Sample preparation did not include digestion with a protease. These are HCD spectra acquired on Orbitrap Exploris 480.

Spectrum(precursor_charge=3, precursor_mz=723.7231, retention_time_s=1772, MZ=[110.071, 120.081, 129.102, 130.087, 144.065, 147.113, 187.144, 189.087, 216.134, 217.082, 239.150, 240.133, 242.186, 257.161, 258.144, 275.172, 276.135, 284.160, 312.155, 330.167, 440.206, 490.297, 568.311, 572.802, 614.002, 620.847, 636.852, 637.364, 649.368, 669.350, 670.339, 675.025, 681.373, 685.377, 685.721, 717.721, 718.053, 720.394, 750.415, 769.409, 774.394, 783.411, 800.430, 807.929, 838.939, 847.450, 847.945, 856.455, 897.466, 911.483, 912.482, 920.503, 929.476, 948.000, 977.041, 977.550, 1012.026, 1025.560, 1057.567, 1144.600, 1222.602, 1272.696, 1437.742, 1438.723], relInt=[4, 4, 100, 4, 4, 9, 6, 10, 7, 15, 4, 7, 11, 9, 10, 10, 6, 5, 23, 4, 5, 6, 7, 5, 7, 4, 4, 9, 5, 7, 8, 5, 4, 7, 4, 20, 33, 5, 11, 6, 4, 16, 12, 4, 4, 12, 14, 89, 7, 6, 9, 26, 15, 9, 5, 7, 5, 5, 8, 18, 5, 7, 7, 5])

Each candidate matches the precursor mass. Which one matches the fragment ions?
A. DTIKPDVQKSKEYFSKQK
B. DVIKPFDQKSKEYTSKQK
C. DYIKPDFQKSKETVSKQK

Candidate A. Ion matches (b and y): 26 for A, 5 for B and 6 for C.

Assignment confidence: near certain, 99%
Assignments: 147.11 (y1), 275.17 (y2), 490.30 (y4), 637.36 (y5), 800.43 (y6), 929.48 (y7), 1057.57 (y8), 1144.60 (y9), 572.80 (y9++), 1272.70 (y10), 636.85 (y10++), 750.42 (y12++), 807.93 (y13++), 856.46 (y14++), 920.50 (y15++), 614.00 (y15+++), 977.04 (y16++), 217.08 (b2), 330.17 (b3), 670.34 (b6), 769.41 (b7), 897.47 (b8), 1025.56 (b9), 620.85 (b11++), 685.38 (b12++), 948.00 (b16++), 1012.03 (b17++), 129.10 (y1-H2O), 130.09 (y1-NH3), 257.16 (y2-H2O), 258.14 (y2-NH3), 783.41 (y6-NH3), 847.45 (y14-H2O++), 847.95 (y14-NH3++), 312.16 (b3-H2O), 189.09 (a2), 717.72 (parent-H2O+++), 718.05 (parent-NH3+++), 216.13 (internal KS), 242.19 (internal IK), 568.31 (internal PDVQK), 120.08 (immonium F), 977.55 (y16++ isotope)